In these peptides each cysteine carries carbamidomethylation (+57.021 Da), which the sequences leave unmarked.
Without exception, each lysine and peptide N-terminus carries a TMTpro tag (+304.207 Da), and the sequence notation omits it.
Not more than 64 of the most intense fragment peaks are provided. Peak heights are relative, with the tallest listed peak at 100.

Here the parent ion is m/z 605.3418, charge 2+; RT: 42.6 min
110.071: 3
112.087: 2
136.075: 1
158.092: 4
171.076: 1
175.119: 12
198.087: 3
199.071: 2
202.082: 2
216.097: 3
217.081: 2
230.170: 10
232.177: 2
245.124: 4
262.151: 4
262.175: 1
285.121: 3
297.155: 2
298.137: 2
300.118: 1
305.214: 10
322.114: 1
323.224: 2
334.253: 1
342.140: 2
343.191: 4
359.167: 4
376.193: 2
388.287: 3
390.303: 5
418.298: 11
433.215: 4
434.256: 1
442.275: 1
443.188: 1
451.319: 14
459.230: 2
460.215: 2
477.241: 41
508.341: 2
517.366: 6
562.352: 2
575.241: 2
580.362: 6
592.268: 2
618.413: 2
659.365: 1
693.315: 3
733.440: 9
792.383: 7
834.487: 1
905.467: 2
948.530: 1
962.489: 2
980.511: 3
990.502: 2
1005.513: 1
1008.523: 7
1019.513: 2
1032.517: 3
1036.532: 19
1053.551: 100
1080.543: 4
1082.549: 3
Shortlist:
1) IVTDTNSR (high, 99%)
Modified residues: only the fixed ones | Elemental formula: C44[13C]7H89N13[15N]2O18 | Calculated monoisotopic mass: 1208.6686 Da | Mass error: +0.4 ppm | Intensity explained: 37% | Bond coverage: 7 of 7 | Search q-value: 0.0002 | Source protein: Rho GTPase-activating protein 17 (Arhgap17, Q3UIA2) | Residues: 801-808 | Neutral mass: 1208.669 Da | Order not shown by the fragments: none
Matched peaks:
110.071: 3 (unknown)
112.087: 2 (immonium R-NH3)
136.075: 1 (unknown)
158.092: 4 (y1-NH3)
171.076: 1 (unknown)
175.119: 12 (y1)
198.087: 3 (unknown)
199.071: 2 (unknown)
202.082: 2 (unknown)
216.097: 3 (unknown)
217.081: 2 (unknown)
230.170: 10 (unknown)
232.177: 2 (unknown)
245.124: 4 (y2-NH3)
262.151: 4 (y2)
262.175: 1 (unknown)
285.121: 3 (unknown)
297.155: 2 (unknown)
298.137: 2 (unknown)
300.118: 1 (unknown)
305.214: 10 (cleaved tag)
322.114: 1 (unknown)
323.224: 2 (unknown)
334.253: 1 (unknown)
342.140: 2 (unknown)
343.191: 4 (unknown)
359.167: 4 (y3-NH3)
376.193: 2 (y3)
388.287: 3 (unknown)
390.303: 5 (a1)
418.298: 11 (b1)
433.215: 4 (unknown)
434.256: 1 (unknown)
442.275: 1 (unknown)
443.188: 1 (unknown)
451.319: 14 (unknown)
459.230: 2 (y4-H2O)
460.215: 2 (y4-NH3)
477.241: 41 (y4)
508.341: 2 (unknown)
517.366: 6 (b2)
562.352: 2 (unknown)
575.241: 2 (y5-NH3)
580.362: 6 (unknown)
592.268: 2 (y5)
618.413: 2 (b3)
659.365: 1 (unknown)
693.315: 3 (y6)
733.440: 9 (b4)
792.383: 7 (y7)
834.487: 1 (b5)
905.467: 2 (unknown)
948.530: 1 (b6)
962.489: 2 (unknown)
980.511: 3 (unknown)
990.502: 2 (unknown)
1005.513: 1 (unknown)
1008.523: 7 (unknown)
1019.513: 2 (unknown)
1032.517: 3 (unknown)
1036.532: 19 (unknown)
1053.551: 100 (unknown)
1080.543: 4 (unknown)
1082.549: 3 (unknown)

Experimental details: Sample organism: Mus musculus. Experimental condition: material: chondrocytes; extract: total protein (unenriched); fraction: 02. The sample was digested using trypsin. Which instrument? Orbitrap Fusion Lumos.